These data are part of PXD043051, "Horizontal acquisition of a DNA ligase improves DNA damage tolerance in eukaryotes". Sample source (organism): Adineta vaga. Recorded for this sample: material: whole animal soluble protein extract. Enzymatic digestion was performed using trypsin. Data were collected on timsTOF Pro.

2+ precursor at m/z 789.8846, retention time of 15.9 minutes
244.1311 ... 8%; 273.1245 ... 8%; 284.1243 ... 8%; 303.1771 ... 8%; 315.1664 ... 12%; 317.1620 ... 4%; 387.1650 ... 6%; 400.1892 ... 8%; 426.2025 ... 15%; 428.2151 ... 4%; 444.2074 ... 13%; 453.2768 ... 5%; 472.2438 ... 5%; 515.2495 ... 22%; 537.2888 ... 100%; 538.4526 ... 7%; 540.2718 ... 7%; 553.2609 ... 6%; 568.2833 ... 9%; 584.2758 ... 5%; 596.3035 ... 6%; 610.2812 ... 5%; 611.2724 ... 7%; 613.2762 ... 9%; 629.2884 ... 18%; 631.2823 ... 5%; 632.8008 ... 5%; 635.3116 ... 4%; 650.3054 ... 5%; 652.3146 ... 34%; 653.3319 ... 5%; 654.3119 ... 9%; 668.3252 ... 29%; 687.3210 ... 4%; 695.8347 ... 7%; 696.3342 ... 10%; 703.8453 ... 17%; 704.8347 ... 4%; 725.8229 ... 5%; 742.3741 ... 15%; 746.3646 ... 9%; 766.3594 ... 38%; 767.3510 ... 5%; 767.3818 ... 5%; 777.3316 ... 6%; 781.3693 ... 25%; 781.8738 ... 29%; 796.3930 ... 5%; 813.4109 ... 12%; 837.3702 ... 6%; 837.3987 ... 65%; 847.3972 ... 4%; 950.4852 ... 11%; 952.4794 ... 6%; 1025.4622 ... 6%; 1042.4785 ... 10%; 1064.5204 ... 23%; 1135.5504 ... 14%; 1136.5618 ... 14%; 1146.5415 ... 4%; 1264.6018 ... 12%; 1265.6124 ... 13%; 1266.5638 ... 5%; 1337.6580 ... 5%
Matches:
* TAAAEANLANDPHAGR - 99%
Mods: none
Explained intensity: 74%
Annotation:
- 537.29: y5
- 837.40: y8
- 766.36: y7
- 652.31: y6
- 668.33: y13^2
- 781.87: prec-NH3^2 iso1
- 781.37: prec-NH3^2
- 1064.52: y10
- 515.25: b6
- 629.29: b7
- 703.85: y14^2
- 742.37: b8
- 426.20: b5-H2O
- 1136.56: y11 iso1
- 1135.55: y11
- 444.21: b5
- 1265.61: y12 iso1
- 813.41: b9
- 315.17: b4
- 1264.60: y12
- 950.49: y9
- 1042.48: b11
- 568.28: y11^2
- 244.13: b3
- 303.18: y3
- 611.27: b7-H2O
- 1025.46: b11-NH3
- 632.80: y12^2
- 796.39: b9-NH3
- 428.22: int. EANL